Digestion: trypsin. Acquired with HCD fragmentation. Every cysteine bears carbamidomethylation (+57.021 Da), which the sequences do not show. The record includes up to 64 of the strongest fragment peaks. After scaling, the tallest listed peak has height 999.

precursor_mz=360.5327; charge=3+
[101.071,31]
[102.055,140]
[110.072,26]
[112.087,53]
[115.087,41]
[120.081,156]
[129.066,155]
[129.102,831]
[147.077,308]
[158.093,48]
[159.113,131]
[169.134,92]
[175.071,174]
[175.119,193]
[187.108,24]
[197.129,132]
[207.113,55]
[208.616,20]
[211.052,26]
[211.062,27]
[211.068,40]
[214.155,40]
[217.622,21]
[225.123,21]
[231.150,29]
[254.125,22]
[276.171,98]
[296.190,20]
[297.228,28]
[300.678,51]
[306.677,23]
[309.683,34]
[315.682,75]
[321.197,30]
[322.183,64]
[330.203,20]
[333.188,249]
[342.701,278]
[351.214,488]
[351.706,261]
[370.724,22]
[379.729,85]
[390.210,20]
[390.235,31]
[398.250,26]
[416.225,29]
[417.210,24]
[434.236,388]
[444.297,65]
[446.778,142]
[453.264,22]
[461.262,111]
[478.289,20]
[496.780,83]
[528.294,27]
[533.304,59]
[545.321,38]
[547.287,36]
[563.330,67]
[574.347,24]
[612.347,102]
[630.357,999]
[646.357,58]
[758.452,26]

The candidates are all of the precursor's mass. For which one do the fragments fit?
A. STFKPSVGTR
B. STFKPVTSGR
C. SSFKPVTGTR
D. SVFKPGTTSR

SSFKPVTGTR, labeled C. The number of matched b and y ions is 4 for A, 2 for B, 14 for C and 3 for D.

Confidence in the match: 99%
Peak assignments: immonium R-NH3 at 112.09; immonium F at 120.08; a2 at 147.08; y1-NH3 at 158.09; int. PV-CO at 169.13; b2 at 175.07; y1 at 175.12; int. PV at 197.13; y4-H2O^2+ at 208.62; y4^2+ at 217.62; int. FK at 276.17; y6-H2O^2+ at 306.68; y6^2+ at 315.68; y3 at 333.19; y7-H2O^2+ at 370.72; y7^2+ at 379.73; y4-H2O at 416.23; y4-NH3 at 417.21; y4 at 434.24; y8^2+ at 453.26; y9^2+ at 496.78; y5 at 533.30; b5 at 547.29; y6-H2O at 612.35; y6 at 630.36; b6 at 646.36; y7 at 758.45